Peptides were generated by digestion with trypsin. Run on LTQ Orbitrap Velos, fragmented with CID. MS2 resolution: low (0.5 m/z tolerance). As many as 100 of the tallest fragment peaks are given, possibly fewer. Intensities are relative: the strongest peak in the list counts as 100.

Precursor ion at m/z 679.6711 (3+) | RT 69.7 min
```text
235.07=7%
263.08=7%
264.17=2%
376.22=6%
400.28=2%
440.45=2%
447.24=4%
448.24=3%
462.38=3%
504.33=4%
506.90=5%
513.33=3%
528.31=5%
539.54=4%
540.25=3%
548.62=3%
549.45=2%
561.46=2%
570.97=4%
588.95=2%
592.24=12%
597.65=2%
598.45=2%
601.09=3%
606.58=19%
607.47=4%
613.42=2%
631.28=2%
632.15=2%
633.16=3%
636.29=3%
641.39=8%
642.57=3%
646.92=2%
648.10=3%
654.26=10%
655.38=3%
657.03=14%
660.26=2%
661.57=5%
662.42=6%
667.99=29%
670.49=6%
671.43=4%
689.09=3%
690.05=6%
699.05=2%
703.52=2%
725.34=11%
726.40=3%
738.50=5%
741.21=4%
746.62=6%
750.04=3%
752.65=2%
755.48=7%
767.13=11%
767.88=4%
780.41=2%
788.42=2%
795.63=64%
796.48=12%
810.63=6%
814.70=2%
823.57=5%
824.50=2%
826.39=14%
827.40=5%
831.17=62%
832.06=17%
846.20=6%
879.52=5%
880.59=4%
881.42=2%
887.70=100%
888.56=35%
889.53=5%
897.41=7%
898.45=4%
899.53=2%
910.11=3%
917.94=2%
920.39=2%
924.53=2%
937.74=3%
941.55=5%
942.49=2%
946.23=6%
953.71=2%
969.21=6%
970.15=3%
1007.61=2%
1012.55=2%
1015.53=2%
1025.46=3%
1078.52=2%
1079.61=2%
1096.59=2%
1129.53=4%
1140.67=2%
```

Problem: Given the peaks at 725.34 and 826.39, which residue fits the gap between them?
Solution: The residue mass of threonine (T) is 101.05, which matches the gap of 101.05.

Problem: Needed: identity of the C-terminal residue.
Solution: Residue: lysine (K).

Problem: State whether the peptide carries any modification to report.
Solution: No, none to report.

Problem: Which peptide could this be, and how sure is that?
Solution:
- LSQAQLNSVAQATADFMNK, probability 99%

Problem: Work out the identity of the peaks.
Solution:
400.28 → b4
528.31 → b5
606.58 → b12++
636.29 → y5-H2O
641.39 → b6
642.57 → b6 isotope
654.26 → y5
655.38 → y5 isotope
657.03 → b13++
725.34 → y6
726.40 → y6 isotope
826.39 → y7
827.40 → y7 isotope
897.41 → y8
898.45 → y8 isotope
941.55 → b9
942.49 → b9 isotope
1012.55 → b10
1025.46 → y9
1096.59 → y10
1140.67 → b11

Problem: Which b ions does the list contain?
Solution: b4, b5, b6, b9, b10, b11, b12 and b13.

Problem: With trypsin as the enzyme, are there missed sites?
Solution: There are none.